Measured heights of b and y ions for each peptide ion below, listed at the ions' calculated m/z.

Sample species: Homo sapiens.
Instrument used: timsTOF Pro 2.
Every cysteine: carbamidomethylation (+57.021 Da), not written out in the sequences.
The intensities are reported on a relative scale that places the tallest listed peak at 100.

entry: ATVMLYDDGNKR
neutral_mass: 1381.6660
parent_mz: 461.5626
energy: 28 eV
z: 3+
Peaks
403.201 : 3 <b4>
434.201 : 34 <y7(2+)>
474.278 : 39 <y4>
490.743 : 36 <y8(2+)>
556.264 : 29 <y9(2+)>
589.305 : 22 <y5>
605.798 : 47 <y10(2+)>
656.322 : 24 <y11(2+)>
704.332 : 100 <y6>
867.396 : 67 <y7>
980.480 : 41 <y8>
1111.520 : 17 <y9>

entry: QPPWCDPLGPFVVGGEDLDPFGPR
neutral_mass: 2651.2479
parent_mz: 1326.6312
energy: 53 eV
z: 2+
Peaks
509.251 : 95 <b4>
573.314 : 46 <y5>
688.341 : 80 <y6>
784.308 : 76 <b6>
801.425 : 61 <y7>
994.445 : 35 <b8>
1102.516 : 100 <y10>
1159.538 : 33 <y11>
1550.746 : 9 <b14>

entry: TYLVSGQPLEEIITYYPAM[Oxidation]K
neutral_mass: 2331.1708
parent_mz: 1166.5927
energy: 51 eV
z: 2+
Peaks
365.185 : 66 <y3>
378.202 : 41 <b3>
477.271 : 77 <b4>
625.301 : 12 <y5>
749.383 : 100 <b7>
788.365 : 100 <y6>
889.412 : 93 <y7>
1002.496 : 72 <y8>

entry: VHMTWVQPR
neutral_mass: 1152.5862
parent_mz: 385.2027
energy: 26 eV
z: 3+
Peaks
237.135 : 58 <b2>
272.172 : 93 <y2>
328.155 : 53 <b5(2+)>
368.175 : 61 <b3>
400.230 : 40 <y3>
469.223 : 100 <b4>
490.245 : 72 <b8(2+)>
499.299 : 77 <y4>
655.302 : 45 <b5>
685.378 : 32 <y5>
754.370 : 31 <b6>
786.426 : 28 <y6>
917.466 : 35 <y7>

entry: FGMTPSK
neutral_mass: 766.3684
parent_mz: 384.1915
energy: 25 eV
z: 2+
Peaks
205.097 : 45 <b2>
234.145 : 67 <y2>
331.198 : 76 <y3>
432.245 : 100 <y4>
437.185 : 68 <b4>
563.286 : 82 <y5>
620.307 : 93 <y6>

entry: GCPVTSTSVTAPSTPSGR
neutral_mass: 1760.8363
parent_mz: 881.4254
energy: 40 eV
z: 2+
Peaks
416.225 : 92 <y4>
515.228 : 68 <b5>
517.273 : 100 <y5>
602.260 : 84 <b6>
701.358 : 95 <y7>
703.308 : 94 <b7>
772.395 : 47 <y8>
790.340 : 74 <b8>
873.442 : 76 <y9>
972.511 : 74 <y10>
990.456 : 80 <b10>
1059.543 : 51 <y11>
1061.493 : 68 <b11>
1160.591 : 49 <y12>
1247.623 : 57 <y13>
1346.626 : 66 <b14>
1348.670 : 70 <y14>

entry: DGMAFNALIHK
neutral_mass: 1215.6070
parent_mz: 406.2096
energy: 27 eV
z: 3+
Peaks
255.674 : 53 <y4(2+)>
284.172 : 92 <y2>
304.096 : 100 <b3>
348.214 : 62 <y6(2+)>
375.133 : 17 <b4>
397.256 : 70 <y3>
421.748 : 63 <y7(2+)>
457.266 : 62 <y8(2+)>
510.340 : 42 <y4>
581.377 : 99 <y5>
695.420 : 66 <y6>
842.488 : 50 <y7>
913.525 : 31 <y8>

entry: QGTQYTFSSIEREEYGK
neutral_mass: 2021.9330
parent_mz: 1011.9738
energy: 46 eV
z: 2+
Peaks
367.198 : 80 <y3>
415.194 : 100 <b4>
496.240 : 80 <y4>
1197.575 : 60 <y10>
1344.643 : 49 <y11>
1445.691 : 39 <y12>

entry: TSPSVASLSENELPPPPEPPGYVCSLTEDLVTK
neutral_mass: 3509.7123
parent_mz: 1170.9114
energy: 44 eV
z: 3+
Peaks
472.240 : 82 <b5>
630.309 : 63 <b7>
743.393 : 58 <b8>
839.921 : 90 <y15(2+)>
959.468 : 38 <b10>
1098.548 : 100 <y20(2+)>
1165.577 : 64 <y10>
1202.554 : 69 <b12>
1276.633 : 96 <y23(2+)>
1315.638 : 47 <b13>
1412.690 : 46 <b14>
1520.247 : 75 <y28(2+)>

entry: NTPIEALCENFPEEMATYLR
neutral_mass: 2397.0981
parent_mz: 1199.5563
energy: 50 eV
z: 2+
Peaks
552.314 : 63 <y4>
623.351 : 81 <y5>
626.314 : 85 <b6>
739.398 : 100 <b7>
754.392 : 46 <y6>
1109.530 : 68 <y9>
1659.714 : 28 <y13>

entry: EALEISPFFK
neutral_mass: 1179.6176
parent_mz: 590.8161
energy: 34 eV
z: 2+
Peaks
294.181 : 63 <y2>
314.171 : 100 <b3>
538.302 : 69 <y4>
556.298 : 20 <b5>
625.334 : 26 <y5>
738.419 : 62 <y6>
867.461 : 44 <y7>
980.545 : 38 <y8>